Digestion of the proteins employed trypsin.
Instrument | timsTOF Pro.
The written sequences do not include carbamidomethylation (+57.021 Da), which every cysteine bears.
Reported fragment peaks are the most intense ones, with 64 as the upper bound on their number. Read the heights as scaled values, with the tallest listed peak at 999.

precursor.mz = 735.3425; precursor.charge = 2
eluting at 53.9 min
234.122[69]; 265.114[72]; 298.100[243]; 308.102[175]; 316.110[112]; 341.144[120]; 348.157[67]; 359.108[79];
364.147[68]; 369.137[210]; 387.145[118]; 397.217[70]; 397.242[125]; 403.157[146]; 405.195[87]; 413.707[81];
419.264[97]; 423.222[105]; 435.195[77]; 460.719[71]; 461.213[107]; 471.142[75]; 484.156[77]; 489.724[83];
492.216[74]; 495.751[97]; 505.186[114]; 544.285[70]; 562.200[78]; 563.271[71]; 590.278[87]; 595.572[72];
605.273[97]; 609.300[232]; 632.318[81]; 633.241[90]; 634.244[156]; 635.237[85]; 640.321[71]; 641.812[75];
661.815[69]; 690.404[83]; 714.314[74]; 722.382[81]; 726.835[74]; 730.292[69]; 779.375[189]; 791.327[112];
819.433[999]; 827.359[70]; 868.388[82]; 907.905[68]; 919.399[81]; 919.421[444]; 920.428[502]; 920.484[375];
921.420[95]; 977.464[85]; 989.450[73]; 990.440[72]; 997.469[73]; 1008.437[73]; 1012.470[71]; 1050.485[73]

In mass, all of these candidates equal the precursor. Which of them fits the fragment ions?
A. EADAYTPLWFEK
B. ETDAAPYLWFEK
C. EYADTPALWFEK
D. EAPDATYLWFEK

A fits best.

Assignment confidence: confident
Fragment matches:
b3-H2O 298.100
b3 316.110
b4-H2O 369.137
b4 387.145
y3 423.222
int PLWF 544.285
y4 609.300
b6-H2O 633.241
y11-H2O²⁺ 661.815
y5 722.382
parent-NH3²⁺ 726.835
b7-H2O 730.292
y6 819.433
y7 920.484